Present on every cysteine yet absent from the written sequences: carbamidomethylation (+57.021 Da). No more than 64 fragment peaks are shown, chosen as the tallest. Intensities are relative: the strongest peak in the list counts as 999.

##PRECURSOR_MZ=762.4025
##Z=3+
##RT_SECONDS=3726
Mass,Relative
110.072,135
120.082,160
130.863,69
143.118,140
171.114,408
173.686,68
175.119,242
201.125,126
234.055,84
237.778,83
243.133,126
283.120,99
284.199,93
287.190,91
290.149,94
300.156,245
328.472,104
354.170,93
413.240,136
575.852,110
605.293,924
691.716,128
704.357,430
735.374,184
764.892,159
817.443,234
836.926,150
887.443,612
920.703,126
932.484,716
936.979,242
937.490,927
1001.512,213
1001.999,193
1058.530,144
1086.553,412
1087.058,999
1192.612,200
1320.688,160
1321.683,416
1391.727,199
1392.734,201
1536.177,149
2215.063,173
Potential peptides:
  IGLEVTSGHAQFLDLVSEVDR [99%]
Modified residues: none; Theoretical neutral mass: 2284.1699 Da; Precursor mass error: +6.9 ppm; Explained intensity: 71%; Protein match: U6 snRNA phosphodiesterase 1 (USB1, Q9BQ65); Protein positions: 171-191; Taxon: Homo sapiens
Peak assignments: 110.072 imm H | 120.082 imm F | 143.118 a(2) | 171.114 b(2) | 175.119 y(1) | 201.125 internal VT | 243.133 internal LE | 284.199 b(3) | 290.149 y(2) | 300.156 internal GLE | 413.240 b(4) | 605.293 y(5) | 704.357 y(6) | 764.892 y(13)++ | 817.443 y(7) | 836.926 y(15)++ | 887.443 y(16)++ | 932.484 y(8) | 936.979 y(17)++ | 1001.512 y(18)++ | 1086.553 y(20)++ | 1087.058 y(20)++ isotope | 1192.612 y(10) | 1320.688 y(11) | 1391.727 y(12) | 1392.734 y(12) isotope

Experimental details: The biological source of the sample is Homo sapiens. Fragmentation | HCD.